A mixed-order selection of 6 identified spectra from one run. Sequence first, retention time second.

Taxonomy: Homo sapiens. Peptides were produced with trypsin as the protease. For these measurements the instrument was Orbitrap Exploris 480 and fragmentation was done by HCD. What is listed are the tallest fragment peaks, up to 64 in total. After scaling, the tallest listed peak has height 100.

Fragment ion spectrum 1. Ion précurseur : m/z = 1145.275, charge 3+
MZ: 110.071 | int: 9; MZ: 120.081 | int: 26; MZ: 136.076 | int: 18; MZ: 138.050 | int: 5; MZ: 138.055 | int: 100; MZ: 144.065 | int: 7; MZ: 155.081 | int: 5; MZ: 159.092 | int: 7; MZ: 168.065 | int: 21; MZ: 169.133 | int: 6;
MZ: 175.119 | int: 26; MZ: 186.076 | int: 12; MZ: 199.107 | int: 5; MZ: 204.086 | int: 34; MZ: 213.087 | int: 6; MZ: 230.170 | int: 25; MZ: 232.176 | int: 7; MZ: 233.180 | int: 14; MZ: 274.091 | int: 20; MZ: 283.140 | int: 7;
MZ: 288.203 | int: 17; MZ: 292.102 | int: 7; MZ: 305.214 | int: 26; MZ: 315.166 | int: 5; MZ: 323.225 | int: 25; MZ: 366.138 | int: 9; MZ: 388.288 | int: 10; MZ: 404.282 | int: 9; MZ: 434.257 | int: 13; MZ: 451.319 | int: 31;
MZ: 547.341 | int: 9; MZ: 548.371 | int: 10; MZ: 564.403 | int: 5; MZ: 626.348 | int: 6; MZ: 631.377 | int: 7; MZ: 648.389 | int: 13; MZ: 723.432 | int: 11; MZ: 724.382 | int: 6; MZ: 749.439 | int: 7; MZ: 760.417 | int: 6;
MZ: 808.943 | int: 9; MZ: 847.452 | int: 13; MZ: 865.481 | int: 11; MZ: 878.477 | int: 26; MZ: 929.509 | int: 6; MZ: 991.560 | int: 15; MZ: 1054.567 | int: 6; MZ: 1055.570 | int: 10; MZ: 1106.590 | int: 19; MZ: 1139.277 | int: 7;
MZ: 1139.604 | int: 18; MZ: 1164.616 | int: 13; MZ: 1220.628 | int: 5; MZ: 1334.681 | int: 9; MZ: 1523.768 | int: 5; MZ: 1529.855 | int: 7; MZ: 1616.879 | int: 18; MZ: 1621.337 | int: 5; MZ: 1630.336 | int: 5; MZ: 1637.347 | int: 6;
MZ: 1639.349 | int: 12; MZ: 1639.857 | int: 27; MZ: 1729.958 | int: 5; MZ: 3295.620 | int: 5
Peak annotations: {"y1": 175.119, "y2": 288.203, "y5": 631.377, "y6": 760.417, "y7": 847.452, "y10": 1529.855, "y11": 1616.879, "y11^2": 808.943, "y12": 1729.958, "y12^2": 865.481, "y13^2": 929.509, "y17^2": 1164.616, "b1": 434.257, "b2": 547.341, "b3": 648.389, "b4": 749.439, "b5": 878.477, "b6": 991.560, "b7": 1106.590, "b8": 1220.628, "b9": 1334.681, "b23^2": 1630.336, "b23-H2O^2": 1621.337, "prec-H2O^3": 1139.277, "prec-NH3^3": 1139.604, "Imm-Y": 136.076, "tag ion": 305.214}
Top hit: [TMTpro]-ELTTEIDNNIEQISSYK[TMTpro]SEITELR
Certainty: almost certain, 99%
RT (min): 102.5

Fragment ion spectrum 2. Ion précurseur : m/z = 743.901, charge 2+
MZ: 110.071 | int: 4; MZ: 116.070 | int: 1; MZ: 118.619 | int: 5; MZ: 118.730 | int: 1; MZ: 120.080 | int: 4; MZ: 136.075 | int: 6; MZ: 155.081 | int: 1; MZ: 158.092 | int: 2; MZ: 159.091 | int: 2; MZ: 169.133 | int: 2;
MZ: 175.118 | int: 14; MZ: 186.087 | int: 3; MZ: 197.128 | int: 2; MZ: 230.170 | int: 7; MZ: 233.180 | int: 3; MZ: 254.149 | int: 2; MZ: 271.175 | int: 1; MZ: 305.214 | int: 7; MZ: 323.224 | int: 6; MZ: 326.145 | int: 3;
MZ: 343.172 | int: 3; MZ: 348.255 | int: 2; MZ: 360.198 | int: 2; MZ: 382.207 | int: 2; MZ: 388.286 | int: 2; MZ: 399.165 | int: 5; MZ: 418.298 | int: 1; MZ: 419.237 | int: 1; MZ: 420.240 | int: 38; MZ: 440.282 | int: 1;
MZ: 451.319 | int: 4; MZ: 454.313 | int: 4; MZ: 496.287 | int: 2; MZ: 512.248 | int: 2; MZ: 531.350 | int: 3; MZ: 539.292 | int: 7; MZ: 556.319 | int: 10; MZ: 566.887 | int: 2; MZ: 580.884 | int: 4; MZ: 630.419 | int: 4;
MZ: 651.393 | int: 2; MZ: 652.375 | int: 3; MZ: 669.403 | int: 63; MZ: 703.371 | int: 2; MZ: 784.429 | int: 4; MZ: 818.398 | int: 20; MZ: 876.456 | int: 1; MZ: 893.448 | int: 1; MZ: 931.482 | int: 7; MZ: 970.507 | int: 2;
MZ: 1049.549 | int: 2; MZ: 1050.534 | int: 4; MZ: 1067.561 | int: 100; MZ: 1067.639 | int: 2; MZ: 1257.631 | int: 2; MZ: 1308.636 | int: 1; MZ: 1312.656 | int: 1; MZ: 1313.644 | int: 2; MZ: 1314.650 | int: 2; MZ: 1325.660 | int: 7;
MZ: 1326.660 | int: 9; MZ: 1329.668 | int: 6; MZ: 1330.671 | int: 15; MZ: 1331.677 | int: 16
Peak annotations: {"y1": 175.118, "y3": 360.198, "y5": 556.319, "y6": 669.403, "y7": 784.429, "y8": 970.507, "y9": 1067.561, "b1": 420.240, "b3": 703.371, "b4": 818.398, "b5": 931.482, "y1-NH3": 158.092, "y3-NH3": 343.172, "y5-NH3": 539.292, "y6-NH3": 652.375, "y9-H2O": 1049.549, "y9-NH3": 1050.534, "int PV-CO": 169.133, "int GQ": 186.087, "int PV": 197.128, "int PVG": 254.149, "int PVGQ": 382.207, "int PWD": 399.165, "int PWDL": 512.248, "Imm-W": 159.091, "tag ion": 305.214}
Top hit: [TMTpro]-DPWDLPVGQR
Certainty: almost certain, 99%
RT (min): 80.6

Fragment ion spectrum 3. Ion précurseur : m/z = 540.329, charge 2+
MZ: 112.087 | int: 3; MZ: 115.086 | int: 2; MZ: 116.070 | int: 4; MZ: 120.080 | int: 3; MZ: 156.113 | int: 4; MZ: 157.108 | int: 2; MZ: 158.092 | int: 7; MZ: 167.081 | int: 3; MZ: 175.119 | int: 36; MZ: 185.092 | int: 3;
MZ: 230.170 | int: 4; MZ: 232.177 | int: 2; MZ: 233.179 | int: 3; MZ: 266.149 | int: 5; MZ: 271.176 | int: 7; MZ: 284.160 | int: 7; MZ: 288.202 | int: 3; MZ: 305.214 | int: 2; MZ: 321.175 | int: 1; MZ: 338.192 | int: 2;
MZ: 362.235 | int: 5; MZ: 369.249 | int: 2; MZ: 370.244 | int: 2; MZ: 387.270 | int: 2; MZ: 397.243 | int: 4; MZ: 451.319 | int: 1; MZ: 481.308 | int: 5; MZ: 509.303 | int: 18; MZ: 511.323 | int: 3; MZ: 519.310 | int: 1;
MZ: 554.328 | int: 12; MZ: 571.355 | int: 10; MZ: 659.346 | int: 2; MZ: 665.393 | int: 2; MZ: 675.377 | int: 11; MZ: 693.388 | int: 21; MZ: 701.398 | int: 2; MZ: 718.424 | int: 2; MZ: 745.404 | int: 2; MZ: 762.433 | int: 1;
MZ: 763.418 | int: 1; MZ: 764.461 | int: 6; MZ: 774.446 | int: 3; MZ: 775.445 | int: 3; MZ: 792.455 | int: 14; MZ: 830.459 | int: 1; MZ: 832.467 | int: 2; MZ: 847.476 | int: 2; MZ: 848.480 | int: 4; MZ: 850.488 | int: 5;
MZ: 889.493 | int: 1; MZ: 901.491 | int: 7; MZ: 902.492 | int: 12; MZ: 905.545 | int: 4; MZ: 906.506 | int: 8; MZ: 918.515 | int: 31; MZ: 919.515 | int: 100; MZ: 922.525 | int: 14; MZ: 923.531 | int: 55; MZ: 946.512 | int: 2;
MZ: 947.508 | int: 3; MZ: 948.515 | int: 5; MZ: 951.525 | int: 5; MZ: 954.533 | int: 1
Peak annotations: {"y1": 175.119, "y2": 288.202, "y3": 387.270, "y5": 571.355, "y6": 718.424, "b1": 362.235, "b2": 509.303, "b4": 693.388, "b5": 792.455, "b6": 905.545, "y1-H2O": 157.108, "y1-NH3": 158.092, "y2-NH3": 271.176, "y3-NH3": 370.244, "y5-NH3": 554.328, "y6-NH3": 701.398, "b4-H2O": 675.377, "b5-H2O": 774.446, "a2": 481.308, "a4": 665.393, "a5": 764.461, "int PSV-H2O": 266.149, "int PSV": 284.160, "int PSVL": 397.243, "Imm-R-NH3": 112.087, "Imm-F": 120.080, "tag ion": 305.214}
Top hit: [TMTpro]-GFPSVLR
Certainty: highly likely, 95%
RT (min): 71.3

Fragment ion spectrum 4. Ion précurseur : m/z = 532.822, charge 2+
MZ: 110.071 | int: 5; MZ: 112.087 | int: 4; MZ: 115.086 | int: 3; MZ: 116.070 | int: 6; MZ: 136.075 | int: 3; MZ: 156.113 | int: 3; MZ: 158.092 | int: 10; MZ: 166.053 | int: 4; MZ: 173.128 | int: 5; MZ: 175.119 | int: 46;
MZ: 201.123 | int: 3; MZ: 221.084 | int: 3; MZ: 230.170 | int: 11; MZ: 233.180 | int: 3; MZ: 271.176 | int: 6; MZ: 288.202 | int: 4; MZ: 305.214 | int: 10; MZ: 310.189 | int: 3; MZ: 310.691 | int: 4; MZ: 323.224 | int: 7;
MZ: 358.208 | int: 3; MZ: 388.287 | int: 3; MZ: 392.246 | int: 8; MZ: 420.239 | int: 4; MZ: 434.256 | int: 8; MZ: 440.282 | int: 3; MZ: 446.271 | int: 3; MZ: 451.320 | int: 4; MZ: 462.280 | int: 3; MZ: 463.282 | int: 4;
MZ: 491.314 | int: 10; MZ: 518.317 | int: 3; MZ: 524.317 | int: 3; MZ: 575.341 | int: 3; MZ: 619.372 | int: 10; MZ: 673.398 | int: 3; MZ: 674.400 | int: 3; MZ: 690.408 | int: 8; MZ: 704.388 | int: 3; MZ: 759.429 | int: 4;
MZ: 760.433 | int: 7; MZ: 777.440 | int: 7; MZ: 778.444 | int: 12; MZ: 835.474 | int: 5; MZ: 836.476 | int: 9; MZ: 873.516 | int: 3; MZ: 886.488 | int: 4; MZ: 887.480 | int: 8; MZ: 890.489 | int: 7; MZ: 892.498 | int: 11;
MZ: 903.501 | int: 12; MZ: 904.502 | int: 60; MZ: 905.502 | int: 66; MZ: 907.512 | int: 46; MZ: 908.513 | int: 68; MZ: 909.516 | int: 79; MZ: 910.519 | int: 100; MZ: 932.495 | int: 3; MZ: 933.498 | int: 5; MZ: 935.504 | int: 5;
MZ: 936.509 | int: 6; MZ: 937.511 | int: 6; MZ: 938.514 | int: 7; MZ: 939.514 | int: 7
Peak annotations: {"y1": 175.119, "y2": 288.202, "y4": 446.271, "y6": 673.398, "b1": 392.246, "b2": 491.314, "b3": 619.372, "b4": 690.408, "b5": 777.440, "y1-NH3": 158.092, "y2-NH3": 271.176, "y3-NH3": 358.208, "b5-H2O": 759.429, "Imm-R-NH3": 112.087, "tag ion": 305.214}
Top hit: [TMTpro]-SVQASLR
Certainty: almost certain, 99%
RT (min): 39.0

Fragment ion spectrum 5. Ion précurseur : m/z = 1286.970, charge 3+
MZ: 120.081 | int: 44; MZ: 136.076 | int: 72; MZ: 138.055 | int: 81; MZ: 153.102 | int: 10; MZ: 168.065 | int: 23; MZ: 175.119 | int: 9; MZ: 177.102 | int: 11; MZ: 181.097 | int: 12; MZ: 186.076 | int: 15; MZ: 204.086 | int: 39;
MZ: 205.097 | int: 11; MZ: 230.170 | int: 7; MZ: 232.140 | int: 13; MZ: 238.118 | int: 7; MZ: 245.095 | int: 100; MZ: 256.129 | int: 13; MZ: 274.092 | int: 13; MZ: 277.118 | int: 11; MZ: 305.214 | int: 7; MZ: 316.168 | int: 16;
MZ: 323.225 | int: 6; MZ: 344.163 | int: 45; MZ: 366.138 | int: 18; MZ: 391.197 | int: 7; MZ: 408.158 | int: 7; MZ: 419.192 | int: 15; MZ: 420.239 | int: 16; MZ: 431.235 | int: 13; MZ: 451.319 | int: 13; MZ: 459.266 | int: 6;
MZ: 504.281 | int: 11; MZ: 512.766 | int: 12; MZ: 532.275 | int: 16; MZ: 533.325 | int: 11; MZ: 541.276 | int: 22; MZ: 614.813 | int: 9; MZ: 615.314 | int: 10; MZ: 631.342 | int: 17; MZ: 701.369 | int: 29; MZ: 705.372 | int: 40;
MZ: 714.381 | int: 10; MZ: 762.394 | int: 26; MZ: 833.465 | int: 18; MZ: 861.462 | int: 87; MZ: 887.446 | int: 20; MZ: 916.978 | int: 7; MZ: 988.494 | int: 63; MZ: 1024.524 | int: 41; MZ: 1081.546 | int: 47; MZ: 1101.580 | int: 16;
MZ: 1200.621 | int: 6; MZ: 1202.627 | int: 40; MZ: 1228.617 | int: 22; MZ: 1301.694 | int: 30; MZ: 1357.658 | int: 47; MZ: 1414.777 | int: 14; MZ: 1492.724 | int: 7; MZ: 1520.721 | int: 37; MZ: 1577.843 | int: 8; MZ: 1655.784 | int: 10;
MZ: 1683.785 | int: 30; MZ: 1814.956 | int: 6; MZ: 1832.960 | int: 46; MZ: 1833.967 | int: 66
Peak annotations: {"y1": 175.119, "y2": 232.140, "y4": 459.266, "y7": 701.369, "y8": 887.446, "y9": 988.494, "y10": 1101.580, "y11": 1202.627, "y12": 1301.694, "y13": 1414.777, "y14": 1577.843, "y17": 1832.960, "y17^2": 916.978, "b1": 420.239, "b2": 533.325, "b4": 705.372, "b5": 762.394, "b6": 861.462, "b7": 1024.524, "b8": 1081.546, "b9": 1228.617, "b10": 1357.658, "b11": 1520.721, "b12": 1683.785, "y17-H2O": 1814.956, "a6": 833.465, "a9": 1200.621, "a11": 1492.724, "a12": 1655.784, "int GF-CO": 177.102, "int GF": 205.097, "int PGT-H2O": 238.118, "int PM[Oxidation]": 245.095, "int PGT": 256.129, "int FE": 277.118, "int PM[Oxidation]V": 344.163, "int YPM[Oxidation]": 408.158, "int PGTY": 419.192, "int PGTYI": 532.275, "int PGTYIV": 631.342, "Imm-F": 120.081, "Imm-Y": 136.076, "tag ion": 305.214, "y17 13C": 1833.967}
Top hit: [TMTpro]-DLGDGVYGFEYYPM[Oxidation]VPGTYIVTITWGGQNIGR
Certainty: almost certain, 99%
RT (min): 105.4

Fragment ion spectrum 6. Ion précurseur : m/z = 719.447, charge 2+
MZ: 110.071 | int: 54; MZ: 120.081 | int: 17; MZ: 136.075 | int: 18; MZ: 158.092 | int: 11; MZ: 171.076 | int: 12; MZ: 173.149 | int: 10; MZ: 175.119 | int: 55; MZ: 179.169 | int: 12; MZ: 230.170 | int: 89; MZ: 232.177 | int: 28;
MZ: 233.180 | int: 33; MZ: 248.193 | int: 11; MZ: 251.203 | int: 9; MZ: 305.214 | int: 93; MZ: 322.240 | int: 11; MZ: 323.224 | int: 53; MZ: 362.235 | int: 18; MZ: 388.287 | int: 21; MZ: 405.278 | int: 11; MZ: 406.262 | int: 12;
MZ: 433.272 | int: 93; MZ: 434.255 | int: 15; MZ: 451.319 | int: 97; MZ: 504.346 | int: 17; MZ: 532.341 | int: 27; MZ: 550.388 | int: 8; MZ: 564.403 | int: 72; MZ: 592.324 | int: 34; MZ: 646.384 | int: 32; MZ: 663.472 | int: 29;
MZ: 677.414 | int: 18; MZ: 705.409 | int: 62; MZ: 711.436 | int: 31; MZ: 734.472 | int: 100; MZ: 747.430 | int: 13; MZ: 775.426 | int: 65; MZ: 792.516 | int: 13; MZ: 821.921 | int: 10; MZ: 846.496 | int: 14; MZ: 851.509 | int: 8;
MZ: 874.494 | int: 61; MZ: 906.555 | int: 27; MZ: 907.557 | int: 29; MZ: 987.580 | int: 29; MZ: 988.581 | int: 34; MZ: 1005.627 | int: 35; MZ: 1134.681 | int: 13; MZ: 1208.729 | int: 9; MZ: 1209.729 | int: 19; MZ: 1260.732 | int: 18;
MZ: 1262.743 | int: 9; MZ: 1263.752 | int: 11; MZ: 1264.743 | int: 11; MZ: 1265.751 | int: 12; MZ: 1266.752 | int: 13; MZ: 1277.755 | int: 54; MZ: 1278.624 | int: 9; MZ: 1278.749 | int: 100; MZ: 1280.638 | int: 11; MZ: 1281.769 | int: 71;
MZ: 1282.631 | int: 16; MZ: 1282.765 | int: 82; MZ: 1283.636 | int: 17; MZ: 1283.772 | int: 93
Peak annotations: {"y1": 451.319, "y2": 564.403, "y3": 663.472, "y4": 792.516, "y5": 906.555, "y6": 1005.627, "b1": 433.272, "b2": 532.341, "b3": 646.384, "b4": 775.426, "b5": 874.494, "b6": 987.580, "a1": 405.278, "a2": 504.346, "a4": 747.430, "a5": 846.496, "tag ion": 305.214, "y5 13C": 907.557, "b6 13C": 988.581}
Top hit: [TMTpro]-QVNEVLK[TMTpro]
Certainty: almost certain, 99%
RT (min): 60.8